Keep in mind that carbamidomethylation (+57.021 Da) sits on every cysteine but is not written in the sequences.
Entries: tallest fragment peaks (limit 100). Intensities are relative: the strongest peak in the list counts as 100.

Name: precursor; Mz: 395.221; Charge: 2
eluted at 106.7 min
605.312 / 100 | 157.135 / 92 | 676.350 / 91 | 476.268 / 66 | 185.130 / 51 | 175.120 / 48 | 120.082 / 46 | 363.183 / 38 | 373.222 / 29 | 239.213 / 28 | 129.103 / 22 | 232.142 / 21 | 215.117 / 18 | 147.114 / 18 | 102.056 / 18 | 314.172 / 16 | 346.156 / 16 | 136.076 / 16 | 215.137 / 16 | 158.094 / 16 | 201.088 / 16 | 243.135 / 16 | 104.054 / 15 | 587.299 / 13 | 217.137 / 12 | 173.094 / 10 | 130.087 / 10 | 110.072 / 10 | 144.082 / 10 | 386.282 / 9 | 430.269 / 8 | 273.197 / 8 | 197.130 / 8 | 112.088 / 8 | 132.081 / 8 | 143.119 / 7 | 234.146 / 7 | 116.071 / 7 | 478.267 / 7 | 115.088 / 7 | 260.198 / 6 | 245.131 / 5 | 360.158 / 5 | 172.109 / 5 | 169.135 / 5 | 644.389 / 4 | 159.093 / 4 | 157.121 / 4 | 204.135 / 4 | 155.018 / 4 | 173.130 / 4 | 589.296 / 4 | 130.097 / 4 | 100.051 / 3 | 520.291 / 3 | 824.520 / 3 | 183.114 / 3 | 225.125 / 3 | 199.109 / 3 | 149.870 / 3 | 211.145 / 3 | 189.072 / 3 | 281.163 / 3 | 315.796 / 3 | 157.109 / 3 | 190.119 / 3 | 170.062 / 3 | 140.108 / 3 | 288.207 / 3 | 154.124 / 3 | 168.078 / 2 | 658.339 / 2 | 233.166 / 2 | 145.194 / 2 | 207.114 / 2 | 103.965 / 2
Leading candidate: LAELESK
Certainty: very likely, 90%
Lower-ranked matches: none in contention
Intensity explained: 57%; Cleavages seen: 6 of 6; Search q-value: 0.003; Stretches of unproven order: none
Fragment ions:
imm. E: 102.056
y1-H2O: 129.103
y1-NH3: 130.087
y1: 147.114
a2: 157.135
int AE-CO: 173.094
b2: 185.130
int AE: 201.088
int EL-CO: 215.137
int EL-H2O: 225.125
y2: 234.146
int EL: 243.135
b3: 314.172
y3-NH3: 346.156
y3: 363.183
y4: 476.268
y5-H2O: 587.299
y5: 605.312
y6-H2O: 658.339
y6: 676.350

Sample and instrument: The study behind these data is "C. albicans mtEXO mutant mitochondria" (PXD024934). Sample from Candida albicans. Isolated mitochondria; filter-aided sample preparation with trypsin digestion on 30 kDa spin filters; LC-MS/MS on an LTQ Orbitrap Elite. Recorded for this sample: material: isolated mitochondria; extract: FASP trypsin digest. The sample was digested using trypsin. Data were collected with HCD fragmentation on LTQ Orbitrap Elite.